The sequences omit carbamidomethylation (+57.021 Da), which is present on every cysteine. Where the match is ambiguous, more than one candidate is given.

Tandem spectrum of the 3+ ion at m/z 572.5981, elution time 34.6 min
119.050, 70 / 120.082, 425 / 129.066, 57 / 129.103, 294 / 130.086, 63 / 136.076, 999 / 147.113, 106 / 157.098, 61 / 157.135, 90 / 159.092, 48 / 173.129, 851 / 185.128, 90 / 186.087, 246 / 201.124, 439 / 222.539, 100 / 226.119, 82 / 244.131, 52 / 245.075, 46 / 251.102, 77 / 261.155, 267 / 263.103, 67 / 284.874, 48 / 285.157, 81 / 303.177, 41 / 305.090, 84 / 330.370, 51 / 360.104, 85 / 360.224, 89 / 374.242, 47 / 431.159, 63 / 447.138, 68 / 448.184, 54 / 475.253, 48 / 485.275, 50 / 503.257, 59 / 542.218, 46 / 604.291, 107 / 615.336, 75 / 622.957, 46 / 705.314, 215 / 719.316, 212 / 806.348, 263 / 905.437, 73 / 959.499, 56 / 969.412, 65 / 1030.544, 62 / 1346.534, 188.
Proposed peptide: TVVGQFDYSDEDVNK (prob. 99%)
Mods: none | Calculated monoisotopic mass: 1714.7686 Da | Mass error: +2.2 ppm | Intensity explained: 75% | Cleavages seen: 10 of 14 | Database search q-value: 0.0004 | Source protein: glucokinase (SMACR_01265, A0A8S8ZXR2) | Protein positions: 210-224 | Species: Sordaria macrospora | Measured neutral mass: 1714.772 Da | Residues the ladder does not order: T1-V2, V3-Q5, F6-D7
Ions assigned: [(120.08, "imm(F)"), (129.10, "y1-H2O"), (130.09, "y1-NH3"), (136.08, "imm(Y)"), (147.11, "y1"), (157.10, "int. VG"), (173.13, "a2"), (186.09, "int. GQ"), (201.12, "b2"), (244.13, "y2-NH3"), (245.08, "int. DE"), (251.10, "int. YS"), (261.16, "y2"), (263.10, "int. FD"), (285.16, "int. VGQ"), (360.10, "int. DED"), (360.22, "y3"), (447.14, "int. SDED"), (448.18, "int. GQFD"), (475.25, "y4"), (485.28, "b5"), (604.29, "y5"), (719.32, "y6"), (806.35, "y7"), (969.41, "y8")]

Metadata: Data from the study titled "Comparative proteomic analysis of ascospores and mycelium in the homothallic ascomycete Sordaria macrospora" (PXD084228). Sample from Sordaria macrospora. Sample conditions: genotype: wild type; medium: SWG medium. For digestion, trypsin was used. The instrument was Q Exactive HF, and the fragmentation method was HCD.